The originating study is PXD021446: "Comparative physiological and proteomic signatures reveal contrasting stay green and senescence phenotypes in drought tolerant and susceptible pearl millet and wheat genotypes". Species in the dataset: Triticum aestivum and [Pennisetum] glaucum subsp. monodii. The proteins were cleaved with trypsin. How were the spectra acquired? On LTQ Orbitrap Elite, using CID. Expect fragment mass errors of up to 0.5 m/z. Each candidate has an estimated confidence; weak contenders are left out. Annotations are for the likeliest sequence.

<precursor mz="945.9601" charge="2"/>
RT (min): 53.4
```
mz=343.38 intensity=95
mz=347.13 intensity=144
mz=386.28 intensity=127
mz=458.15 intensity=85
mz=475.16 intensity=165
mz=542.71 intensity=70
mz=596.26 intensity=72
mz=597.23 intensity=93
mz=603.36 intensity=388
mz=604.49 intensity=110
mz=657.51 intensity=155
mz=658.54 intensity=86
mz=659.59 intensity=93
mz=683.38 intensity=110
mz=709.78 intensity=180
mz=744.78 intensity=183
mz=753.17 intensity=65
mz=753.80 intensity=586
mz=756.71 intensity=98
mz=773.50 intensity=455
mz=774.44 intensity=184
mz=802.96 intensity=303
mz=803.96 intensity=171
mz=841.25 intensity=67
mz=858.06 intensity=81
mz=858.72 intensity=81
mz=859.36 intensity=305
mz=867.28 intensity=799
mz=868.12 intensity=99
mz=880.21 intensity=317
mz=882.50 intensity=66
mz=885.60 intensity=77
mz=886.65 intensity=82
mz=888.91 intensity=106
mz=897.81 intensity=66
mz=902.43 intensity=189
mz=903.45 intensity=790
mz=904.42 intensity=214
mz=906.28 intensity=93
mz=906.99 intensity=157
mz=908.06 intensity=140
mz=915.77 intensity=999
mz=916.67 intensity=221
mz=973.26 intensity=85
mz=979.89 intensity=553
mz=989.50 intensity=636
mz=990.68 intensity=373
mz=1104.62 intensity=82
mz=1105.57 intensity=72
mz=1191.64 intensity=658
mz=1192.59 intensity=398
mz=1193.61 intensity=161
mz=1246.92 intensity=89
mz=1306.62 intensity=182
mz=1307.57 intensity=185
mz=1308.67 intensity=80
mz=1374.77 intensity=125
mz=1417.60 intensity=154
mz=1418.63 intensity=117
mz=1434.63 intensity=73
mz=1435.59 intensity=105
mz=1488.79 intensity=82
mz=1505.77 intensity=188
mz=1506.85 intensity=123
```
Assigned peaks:
347.13,y3
386.28,b3
475.16,y4
596.26,y11²⁺
603.36,y5
604.49,y5 iso1
683.38,b6-NH3
753.80,y14²⁺
773.50,y7
774.44,y7 iso1
802.96,y15²⁺
885.60,y8-NH3
902.43,b8 or y8
989.50,y9
990.68,y9 iso1
1104.62,y10
1105.57,y10 iso1
1191.64,y11
1192.59,y11 iso1
1306.62,y12
1307.57,y12 iso1
1434.63,y13
1488.79,y14-NH3
1505.77,y14
1506.85,y14 iso1
Candidate peptides:
1. DK(+43.01)VAQDSDSEGLKQTAR - 55%
2. (+43.01)-DKVAQDSDSEGLKQTAR - 35%
The site of the modification is ambiguous.